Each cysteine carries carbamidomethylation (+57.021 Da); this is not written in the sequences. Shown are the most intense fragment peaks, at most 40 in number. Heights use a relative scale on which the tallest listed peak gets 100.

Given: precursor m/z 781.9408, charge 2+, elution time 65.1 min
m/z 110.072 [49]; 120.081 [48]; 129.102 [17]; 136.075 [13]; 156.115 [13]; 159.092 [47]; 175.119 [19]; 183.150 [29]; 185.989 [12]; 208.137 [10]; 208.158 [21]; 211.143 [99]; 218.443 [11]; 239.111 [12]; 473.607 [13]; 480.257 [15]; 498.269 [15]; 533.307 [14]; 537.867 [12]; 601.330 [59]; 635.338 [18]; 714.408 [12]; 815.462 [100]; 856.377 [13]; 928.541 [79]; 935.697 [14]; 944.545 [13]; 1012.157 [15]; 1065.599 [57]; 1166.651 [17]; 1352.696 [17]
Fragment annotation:
y1 +R	175.119
y5	601.330
y6 +I	714.408
y7 +T	815.462
y8 +I	928.541
y9 +H	1065.599
y9++	533.307
y10 +T	1166.651
b2 +[Delta:H(2)C(2)]-IA	211.143
b4 +WT	498.269
b5 +H	635.338
b4-H2O	480.257
b8-H2O	944.545
a2	183.150
H immonium	110.072
W immonium	159.092
Possible sequences: {"[Delta:H(2)C(2)]-IAWTHITIPESLR": "85%"}
Modifications: an acetaldehyde adduct on the N-terminus | Bond coverage: 8 of 12 | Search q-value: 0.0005 | Protein match: Toll-interacting protein (TOLLIP, Q9H0E2) | Organism: Homo sapiens

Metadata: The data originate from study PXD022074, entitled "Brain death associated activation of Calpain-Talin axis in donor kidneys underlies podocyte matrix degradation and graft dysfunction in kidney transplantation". The origin of the sample is Homo sapiens. Sample conditions: run type: fraction series; material: kidney cortex biopsy, pooled; fraction: gel slice 17. The digest was prepared with trypsin. The mass spectrometer used for acquisition was Q Exactive HF.